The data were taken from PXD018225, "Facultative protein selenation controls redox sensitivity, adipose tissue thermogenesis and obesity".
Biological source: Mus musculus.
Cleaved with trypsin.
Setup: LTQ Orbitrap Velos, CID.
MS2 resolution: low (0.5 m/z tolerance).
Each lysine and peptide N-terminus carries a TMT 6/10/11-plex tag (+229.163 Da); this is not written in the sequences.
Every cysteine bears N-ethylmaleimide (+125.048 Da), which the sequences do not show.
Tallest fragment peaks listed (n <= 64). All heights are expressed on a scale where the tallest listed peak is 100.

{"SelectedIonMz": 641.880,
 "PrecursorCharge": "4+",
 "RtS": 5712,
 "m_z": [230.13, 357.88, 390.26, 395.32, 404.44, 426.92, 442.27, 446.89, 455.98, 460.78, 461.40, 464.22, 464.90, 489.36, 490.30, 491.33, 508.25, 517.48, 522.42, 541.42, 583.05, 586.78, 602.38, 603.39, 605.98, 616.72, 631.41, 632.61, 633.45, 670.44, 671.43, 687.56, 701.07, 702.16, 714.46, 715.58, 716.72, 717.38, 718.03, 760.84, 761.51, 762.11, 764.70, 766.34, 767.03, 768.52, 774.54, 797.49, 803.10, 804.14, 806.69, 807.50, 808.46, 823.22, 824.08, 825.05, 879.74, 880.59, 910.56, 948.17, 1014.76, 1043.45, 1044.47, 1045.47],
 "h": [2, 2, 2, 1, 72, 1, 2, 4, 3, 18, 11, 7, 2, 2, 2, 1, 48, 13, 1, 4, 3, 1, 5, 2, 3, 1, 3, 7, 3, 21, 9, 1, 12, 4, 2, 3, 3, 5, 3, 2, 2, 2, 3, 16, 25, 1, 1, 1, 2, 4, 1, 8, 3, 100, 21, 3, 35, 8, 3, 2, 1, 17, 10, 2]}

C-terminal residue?
Arginine (R)

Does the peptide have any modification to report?
No.

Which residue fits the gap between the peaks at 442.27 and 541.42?
The observed gap, 99.15, agrees with the residue mass of valine (V), 99.07.

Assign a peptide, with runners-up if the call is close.
IVVEHIIMKPSCPLFVR
Confidence in the match: 99%

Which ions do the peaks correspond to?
{"631.41": "y5", "1043.45": "y8", "701.07": "y9²⁺", "766.34": "y10²⁺", "823.22": "y11²⁺", "879.74": "y12²⁺", "442.27": "b2", "541.42": "b3", "670.44": "b4", "807.50": "b5", "404.44": "b5²⁺", "460.78": "b6²⁺", "517.48": "b7²⁺", "583.05": "b8²⁺", "761.51": "b9²⁺", "508.25": "b9³⁺", "671.43": "b4+i", "808.46": "b5+i", "1044.47": "y8+i"}